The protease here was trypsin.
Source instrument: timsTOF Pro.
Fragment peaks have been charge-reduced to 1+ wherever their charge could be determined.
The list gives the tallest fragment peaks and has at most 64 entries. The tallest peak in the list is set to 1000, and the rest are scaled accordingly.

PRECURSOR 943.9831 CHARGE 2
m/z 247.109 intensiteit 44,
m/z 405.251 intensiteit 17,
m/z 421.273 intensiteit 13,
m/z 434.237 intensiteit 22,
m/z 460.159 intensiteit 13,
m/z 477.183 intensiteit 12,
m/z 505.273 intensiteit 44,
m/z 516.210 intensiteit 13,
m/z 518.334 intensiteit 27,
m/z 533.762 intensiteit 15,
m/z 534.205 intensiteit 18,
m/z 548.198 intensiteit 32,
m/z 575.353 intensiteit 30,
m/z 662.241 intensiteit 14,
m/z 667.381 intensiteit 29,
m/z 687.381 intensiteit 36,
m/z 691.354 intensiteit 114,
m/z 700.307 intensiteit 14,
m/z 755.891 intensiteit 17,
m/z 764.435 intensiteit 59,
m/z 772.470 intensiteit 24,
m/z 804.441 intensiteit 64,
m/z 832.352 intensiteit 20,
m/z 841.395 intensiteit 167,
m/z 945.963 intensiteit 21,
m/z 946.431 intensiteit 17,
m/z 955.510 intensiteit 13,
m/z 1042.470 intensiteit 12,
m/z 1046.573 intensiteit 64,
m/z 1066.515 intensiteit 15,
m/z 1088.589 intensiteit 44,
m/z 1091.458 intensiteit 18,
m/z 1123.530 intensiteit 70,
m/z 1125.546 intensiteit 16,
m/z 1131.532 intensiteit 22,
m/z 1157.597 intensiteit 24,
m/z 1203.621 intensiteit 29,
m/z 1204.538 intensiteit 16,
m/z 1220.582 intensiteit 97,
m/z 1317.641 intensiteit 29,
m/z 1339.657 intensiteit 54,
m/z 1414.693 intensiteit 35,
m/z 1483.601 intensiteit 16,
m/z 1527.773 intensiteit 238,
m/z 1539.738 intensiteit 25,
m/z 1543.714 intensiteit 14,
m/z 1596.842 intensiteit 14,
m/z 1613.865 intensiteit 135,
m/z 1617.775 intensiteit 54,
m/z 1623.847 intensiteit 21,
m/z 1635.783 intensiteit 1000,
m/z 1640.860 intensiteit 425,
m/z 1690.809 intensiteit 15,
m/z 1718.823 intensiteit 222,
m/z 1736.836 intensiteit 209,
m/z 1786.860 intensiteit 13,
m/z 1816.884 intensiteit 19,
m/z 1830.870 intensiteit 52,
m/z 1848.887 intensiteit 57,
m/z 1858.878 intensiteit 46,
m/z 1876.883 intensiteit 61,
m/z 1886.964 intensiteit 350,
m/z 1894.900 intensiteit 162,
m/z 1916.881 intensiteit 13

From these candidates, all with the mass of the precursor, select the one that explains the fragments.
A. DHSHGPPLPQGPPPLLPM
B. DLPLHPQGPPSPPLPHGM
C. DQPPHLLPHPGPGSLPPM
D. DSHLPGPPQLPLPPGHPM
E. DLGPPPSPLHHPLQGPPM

It is A, DHSHGPPLPQGPPPLLPM. Count the b and y ions that match: 15 for A, 1 for B, 2 for C, 2 for D and 2 for E.

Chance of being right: 99%
Peak assignments: y2+ (247.109); internal-PPLP (405.251); b4+ (477.183); internal-PPPLL (518.334); b10++ (533.762); b5+ (534.205); y6+ (667.381); y7+ (764.435); b8+ (841.395); y10+ (1046.573); b10+ (1066.515); b11+ (1123.530); b12+ (1220.582); b13+ (1317.641); b14+ (1414.693); b15+ (1527.773); b16-NH3+ (1623.847); b16+ (1640.860); prec+ (1886.964)